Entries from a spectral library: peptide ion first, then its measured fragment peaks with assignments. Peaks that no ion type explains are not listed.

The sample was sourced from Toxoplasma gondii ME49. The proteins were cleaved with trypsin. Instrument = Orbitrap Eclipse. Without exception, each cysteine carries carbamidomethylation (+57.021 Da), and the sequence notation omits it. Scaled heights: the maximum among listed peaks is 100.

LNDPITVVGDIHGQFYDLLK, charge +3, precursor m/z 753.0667
110.071	21	imm. H
120.080	27	imm. F
147.113	35	y1
187.144	19	y3(2+)
228.134	48	b2
260.196	24	y2
343.160	52	b3
617.338	27	y10(2+)
852.955	65	y15(2+)
853.452	100	y15(2+)+i
958.023	43	y17(2+)
958.521	85	y17(2+)+i
983.531	66	y8
1120.584	41	y9
1504.784	38	y13
Estimated probability: 0.99

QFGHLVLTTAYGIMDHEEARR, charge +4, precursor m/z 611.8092
110.071	20	imm. H
120.081	33	imm. F
136.075	65	imm. Y
143.118	12	internal-GI-CO
171.113	25	internal-GI
175.119	35	y1
187.143	22	internal-LT-CO
215.140	14	internal-LT
399.205	96	y6(2+)
452.204	21	b4-H2O
453.189	27	b4-NH3
470.218	16	b4
522.240	25	y8(2+)
566.271	21	b5-NH3
607.293	84	y10(2+)
665.346	45	b6-NH3
680.312	24	y11-NH3(2+)
682.366	18	b6
688.824	100	y11(2+)
724.342	64	y12(2+)
774.867	55	y13(2+)
795.451	22	b7
797.402	22	y6
825.395	50	y14(2+)
881.943	18	y15(2+)
Estimated probability: 0.99

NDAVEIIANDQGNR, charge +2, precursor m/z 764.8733
143.118	3	internal-AV-CO
171.113	2	internal-AV
175.118	5	y1
202.082	4	a2
213.049	3	b2-NH3
229.118	5	internal-VE
230.077	50	b2
273.120	7	a3
283.104	3	b3-H2O
284.088	9	b3-NH3
289.160	2	y2
300.156	6	internal-AVE
301.114	80	b3
342.203	2	internal-VEI
346.184	5	y3
400.183	21	b4
415.179	3	internal-DAVE
457.219	4	y4-NH3
474.242	29	y4
512.194	4	b5-NH3
529.224	21	b5
589.268	6	y5
614.309	4	a6
624.294	2	b6-H2O
642.308	6	b6
686.287	4	y6-NH3
703.311	23	y6
757.320	5	y7-NH3
774.349	72	y7
869.422	3	y8-H2O
870.406	5	y8-NH3
887.433	88	y8
983.487	5	y9-NH3
1000.515	53	y9
1111.541	9	y10-H2O
1129.557	100	y10
1228.626	36	y11
1299.660	7	y12
Estimated probability: 0.99

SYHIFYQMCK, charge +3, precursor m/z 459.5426
101.070	8	imm. Q
104.052	6	imm. M
110.071	32	imm. H
120.080	61	imm. F
129.102	30	y1-H2O
130.086	15	y1-NH3
133.042	12	imm. C(cam)
136.075	100	imm. Y
147.112	25	y1
223.107	11	a2
223.155	11	internal-HI-CO
251.150	10	internal-HI
264.084	5	internal-MC-CO
289.132	10	y2-H2O
290.116	7	y2-NH3
292.079	11	internal-MC
292.129	5	internal-YQ
301.130	12	internal-YH
307.144	50	y2
370.152	24	b3-H2O
388.162	90	b3
398.219	5	internal-HIF
414.212	8	internal-YHI
438.185	36	y3
473.249	6	a4
501.247	41	b4
548.233	11	y4-H2O
549.217	59	y4-NH3
566.242	9	y4
620.322	11	a5
648.316	27	b5
729.315	10	y5
811.376	6	b6
Estimated probability: 0.99

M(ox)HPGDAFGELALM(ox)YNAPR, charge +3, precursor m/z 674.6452
120.081	47	imm. F
136.075	37	imm. Y
175.119	26	y1
272.172	32	y2
343.207	36	y3
479.686	27	b9(2+)
620.321	85	y5
625.248	29	b6
703.352	51	y6-CH4SO
767.353	61	y6
829.341	38	b8
880.428	41	y7
887.476	48	y8-CH4SO
951.468	43	y8
958.373	100	b9
Estimated probability: 0.99

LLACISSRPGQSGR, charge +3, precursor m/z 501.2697
133.042	3	imm. C(cam)
175.119	4	y1
199.180	19	a2
204.079	1	internal-AC-CO
227.175	9	b2
232.075	4	internal-AC
298.212	2	b3
402.199	1	y11(3+)
422.723	2	y8(2+)
466.239	11	y9(2+)
522.781	17	y10(2+)
601.305	6	y6
602.796	27	y11(2+)
629.308	3	y12-H2O(2+)
638.315	100	y12(2+)
694.856	21	y13(2+)
827.409	2	y8-NH3
914.444	6	y9-NH3
1027.532	3	y10-NH3
Estimated probability: 0.99